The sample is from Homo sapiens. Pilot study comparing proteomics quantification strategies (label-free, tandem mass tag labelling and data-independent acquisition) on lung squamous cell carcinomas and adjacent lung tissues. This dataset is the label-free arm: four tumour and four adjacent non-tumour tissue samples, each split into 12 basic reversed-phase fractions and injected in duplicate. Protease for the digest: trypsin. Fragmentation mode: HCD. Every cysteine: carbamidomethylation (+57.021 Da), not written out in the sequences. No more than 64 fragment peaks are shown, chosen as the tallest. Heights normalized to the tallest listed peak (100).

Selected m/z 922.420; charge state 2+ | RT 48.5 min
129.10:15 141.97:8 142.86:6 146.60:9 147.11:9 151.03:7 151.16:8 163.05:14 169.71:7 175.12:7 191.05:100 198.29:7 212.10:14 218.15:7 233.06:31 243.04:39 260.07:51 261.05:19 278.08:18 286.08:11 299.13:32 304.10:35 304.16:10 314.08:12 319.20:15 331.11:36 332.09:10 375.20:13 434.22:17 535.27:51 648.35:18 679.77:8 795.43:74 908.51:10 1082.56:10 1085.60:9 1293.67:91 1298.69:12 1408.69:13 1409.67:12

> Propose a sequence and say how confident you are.
[Carbamyl]-M[Oxidation]SASDPNSSIFLTDTAK
Est. probability: 99%

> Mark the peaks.
129.10	y1-H2O
147.11	y1
163.05	a1
191.05	b1
212.10	int PN
218.15	y2
260.07	b2-H2O
278.08	b2
299.13	int PNS
319.20	y3
331.11	b3-H2O
434.22	y4
535.27	y5
648.35	y6
795.43	y7
908.51	y8
1082.56	y10
1293.67	y12
1408.69	y13

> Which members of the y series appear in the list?
y1, y2, y3, y4, y5, y6, y7, y8, y10, y12 and y13.

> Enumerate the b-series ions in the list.
b1 and b2.

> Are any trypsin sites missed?
Zero missed sites.